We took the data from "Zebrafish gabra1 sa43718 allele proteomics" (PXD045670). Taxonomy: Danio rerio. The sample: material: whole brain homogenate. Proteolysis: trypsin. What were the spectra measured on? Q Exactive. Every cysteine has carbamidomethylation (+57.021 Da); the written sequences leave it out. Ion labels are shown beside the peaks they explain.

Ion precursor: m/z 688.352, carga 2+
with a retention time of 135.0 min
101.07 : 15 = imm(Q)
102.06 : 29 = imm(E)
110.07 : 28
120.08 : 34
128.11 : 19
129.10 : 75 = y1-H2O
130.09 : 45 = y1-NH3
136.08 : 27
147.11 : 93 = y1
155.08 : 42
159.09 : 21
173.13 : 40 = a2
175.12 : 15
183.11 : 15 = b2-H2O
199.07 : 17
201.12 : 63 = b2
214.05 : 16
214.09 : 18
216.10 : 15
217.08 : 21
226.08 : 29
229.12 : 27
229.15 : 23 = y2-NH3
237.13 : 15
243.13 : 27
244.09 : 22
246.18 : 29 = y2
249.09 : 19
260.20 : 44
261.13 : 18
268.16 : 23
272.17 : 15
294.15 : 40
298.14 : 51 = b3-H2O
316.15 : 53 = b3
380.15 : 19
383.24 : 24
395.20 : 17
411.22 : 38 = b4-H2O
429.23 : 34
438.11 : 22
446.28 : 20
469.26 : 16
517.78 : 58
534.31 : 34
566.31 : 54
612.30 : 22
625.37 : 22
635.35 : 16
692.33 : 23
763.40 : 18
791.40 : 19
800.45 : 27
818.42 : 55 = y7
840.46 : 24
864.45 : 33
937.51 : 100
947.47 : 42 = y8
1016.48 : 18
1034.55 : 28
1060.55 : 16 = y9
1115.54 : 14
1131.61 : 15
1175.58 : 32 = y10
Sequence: VTDLESQVEEVK (0.99)
Modifications: none
Calculated monoisotopic mass: 1374.6878 Da
Backbone bonds with an ion: 6 of 11
Taxon: Danio rerio
Probable second peptide in the scan: ENPGLTQDIIM[+15.9949]K/2 at m/z 687.85, with b2 244.09, y2 294.15, b6 612.30, y6 763.40, y7 864.45, y9 1034.55, y10 1131.61